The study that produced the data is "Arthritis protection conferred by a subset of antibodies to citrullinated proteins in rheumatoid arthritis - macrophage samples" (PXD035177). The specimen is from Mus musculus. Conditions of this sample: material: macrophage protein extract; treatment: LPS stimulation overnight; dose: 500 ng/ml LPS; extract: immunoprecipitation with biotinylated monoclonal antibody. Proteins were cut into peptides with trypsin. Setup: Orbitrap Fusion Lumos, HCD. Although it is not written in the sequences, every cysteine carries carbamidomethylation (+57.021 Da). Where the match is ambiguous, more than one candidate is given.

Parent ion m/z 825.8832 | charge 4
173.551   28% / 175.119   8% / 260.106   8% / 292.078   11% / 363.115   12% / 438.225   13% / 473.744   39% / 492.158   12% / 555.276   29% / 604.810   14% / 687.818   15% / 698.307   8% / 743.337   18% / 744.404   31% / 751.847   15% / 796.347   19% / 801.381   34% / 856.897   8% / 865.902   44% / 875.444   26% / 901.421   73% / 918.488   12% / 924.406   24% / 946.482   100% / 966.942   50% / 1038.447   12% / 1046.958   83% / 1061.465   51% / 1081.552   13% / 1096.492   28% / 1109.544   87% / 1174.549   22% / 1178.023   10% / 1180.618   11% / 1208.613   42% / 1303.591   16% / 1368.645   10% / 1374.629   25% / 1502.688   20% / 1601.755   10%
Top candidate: LRPTFEMAYVCMAEVQAEIHQYEEAER
Confidence: 99%
Chemical formula: C143H218N38O46S3
Precursor mass error: -0.4 ppm
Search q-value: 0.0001
From protein: Antiviral innate immune response effector IFIT1 (Ifit1, Q64282)
Location: 324-350
Organism: Mus musculus
Peak annotations: 946.482 [b8+], 1109.544 [b9+], 1046.958 [y17++], 901.421 [y15++], 1061.465 [y8+], 966.942 [y16++], 865.902 [y14++], 1208.613 [b10+], 473.744 [b8++], 801.381 [y13++], 744.404 [b6+], 555.276 [b9++], 1096.492 [y18++], 875.444 [b7+], 1374.629 [y11+], 924.406 [y7+], 1174.549 [y9+], 1502.688 [y12+], 796.347 [y6+], 743.337 [y12-NH3++], 1303.591 [y10+], 751.847 [y12++], 687.818 [y11++], 604.810 [b10++], 1081.552 [a9+], 438.225 [b7++], 363.115 [CMA internal], 918.488 [a8+], 1038.447 [y17-NH3++], 492.158 [CMAE internal], 1180.618 [a10+], 292.078 [CM internal], 1368.645 [b11+], 1178.023 [y19++], 1601.755 [y13+], 698.307 [y17+++], 856.897 [y14-H2O++], 260.106 [VC internal], 175.119 [y1+]